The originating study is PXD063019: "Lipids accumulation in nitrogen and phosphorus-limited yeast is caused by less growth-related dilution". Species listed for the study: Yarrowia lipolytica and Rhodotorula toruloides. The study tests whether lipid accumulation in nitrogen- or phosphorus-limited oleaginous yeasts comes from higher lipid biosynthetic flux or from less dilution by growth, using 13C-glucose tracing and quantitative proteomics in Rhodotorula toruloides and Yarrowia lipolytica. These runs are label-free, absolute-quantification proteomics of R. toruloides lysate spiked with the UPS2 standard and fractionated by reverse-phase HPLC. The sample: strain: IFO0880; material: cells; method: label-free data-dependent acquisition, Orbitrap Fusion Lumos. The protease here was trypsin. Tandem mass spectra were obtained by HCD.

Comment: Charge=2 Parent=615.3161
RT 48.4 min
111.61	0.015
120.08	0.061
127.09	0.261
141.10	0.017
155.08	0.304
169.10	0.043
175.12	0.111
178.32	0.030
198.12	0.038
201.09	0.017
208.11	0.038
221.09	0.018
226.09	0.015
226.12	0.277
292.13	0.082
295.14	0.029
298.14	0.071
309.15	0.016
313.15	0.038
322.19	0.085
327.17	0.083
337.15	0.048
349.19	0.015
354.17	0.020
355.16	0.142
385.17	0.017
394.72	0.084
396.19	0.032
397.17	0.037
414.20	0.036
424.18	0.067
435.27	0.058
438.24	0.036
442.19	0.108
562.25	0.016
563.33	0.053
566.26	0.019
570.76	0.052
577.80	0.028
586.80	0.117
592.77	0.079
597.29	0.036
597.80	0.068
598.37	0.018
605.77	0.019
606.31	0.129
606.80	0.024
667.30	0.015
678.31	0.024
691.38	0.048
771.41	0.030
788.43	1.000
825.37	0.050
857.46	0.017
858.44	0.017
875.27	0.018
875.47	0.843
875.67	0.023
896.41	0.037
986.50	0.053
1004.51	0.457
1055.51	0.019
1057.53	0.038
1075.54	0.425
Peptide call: GPAESPQQLFR
Reliability: confident, 99%
Calculated mass: 1228.6200 Da; Error: -1.9 ppm; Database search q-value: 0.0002; Measured neutral mass: 1228.618 Da
Peak labels: imm(F) (120.08), a2 (127.09), int. PA-CO (141.10), b2 (155.08), int. PA (169.10), y1 (175.12), a3 (198.12), int. AE (201.09), b3-H2O (208.11), b3 (226.12), int. SPQ-H2O (295.14), int. PAE (298.14), int. SPQ (313.15), y2 (322.19), a4 (327.17), b4-H2O (337.15), int. PQQ (354.17), b4 (355.16), int. PAES (385.17), y6^2+ (394.72), a5 (414.20), b5-H2O (424.18), y3 (435.27), y7^2+ (438.24), b5 (442.19), y4 (563.33), y10-H2O^2+ (577.80), y10^2+ (586.80), precursor-H2O^2+ (606.31), precursor-NH3^2+ (606.80), b7 (667.30), y5 (691.38), y6-NH3 (771.41), y6 (788.43), y7-H2O (857.46), y7-NH3 (858.44), y7 (875.47), y8-H2O (986.50), y8 (1004.51), b10 (1055.51), y9-H2O (1057.53), y9 (1075.54)